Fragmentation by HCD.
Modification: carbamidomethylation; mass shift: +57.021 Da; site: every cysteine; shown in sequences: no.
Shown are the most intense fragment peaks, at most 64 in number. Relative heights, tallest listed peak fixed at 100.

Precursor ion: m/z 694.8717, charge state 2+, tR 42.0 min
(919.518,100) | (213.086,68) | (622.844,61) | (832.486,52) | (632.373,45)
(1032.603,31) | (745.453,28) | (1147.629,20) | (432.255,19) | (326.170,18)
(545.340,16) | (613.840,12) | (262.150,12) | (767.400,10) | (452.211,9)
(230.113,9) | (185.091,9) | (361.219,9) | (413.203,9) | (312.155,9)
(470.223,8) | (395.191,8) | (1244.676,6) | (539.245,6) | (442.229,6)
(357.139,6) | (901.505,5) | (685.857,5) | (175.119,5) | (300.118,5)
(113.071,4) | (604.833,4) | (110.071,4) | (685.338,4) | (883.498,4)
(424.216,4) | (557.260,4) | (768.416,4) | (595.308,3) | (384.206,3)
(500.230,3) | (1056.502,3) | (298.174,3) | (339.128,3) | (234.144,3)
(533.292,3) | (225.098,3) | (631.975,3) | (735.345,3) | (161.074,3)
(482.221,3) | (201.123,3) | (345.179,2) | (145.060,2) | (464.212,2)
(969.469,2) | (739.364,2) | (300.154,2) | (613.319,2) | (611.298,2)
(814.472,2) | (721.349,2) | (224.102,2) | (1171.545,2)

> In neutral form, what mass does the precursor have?
1387.729 Da, where the mass equals 2 times (m/z − 1.00728).

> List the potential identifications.
GSPDLSSLSLAVSR 99%

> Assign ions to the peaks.
y1 (175.119); y2 (262.150); y3 (361.219); y4 (432.255); y5 (545.340); y6 (632.373); y7 (745.453); y8 (832.486); y9 (919.518); y10 (1032.603); y11 (1147.629); y12 (1244.676); y12++ (622.844); b2 (145.060); b4 (357.139); b5 (470.223); b6 (557.260); y8-H2O (814.472); y9-H2O (901.505); y12-H2O++ (613.840); b3-H2O (224.102); b4-H2O (339.128); b5-H2O (452.211); b6-H2O (539.245); b8-H2O (739.364); a5 (442.229); internal-SP (185.091); internal-LS (201.123); internal-PD (213.086); internal-SPD (300.118); internal-PDL (326.170); internal-SPDL (413.203); internal-PDLSS (500.230); internal-PDLSSL (613.319)

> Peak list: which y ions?
y1, y2, y3, y4, y5, y6, y7, y8, y9, y10, y11 and y12.

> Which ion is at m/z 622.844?
That's y12++ at m/z 622.844, in other words the last 12 residues (PDLSSLSLAVSR), charge 2+.

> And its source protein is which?
Transcription factor RelB (RELB, Q01201), residues 36 to 49.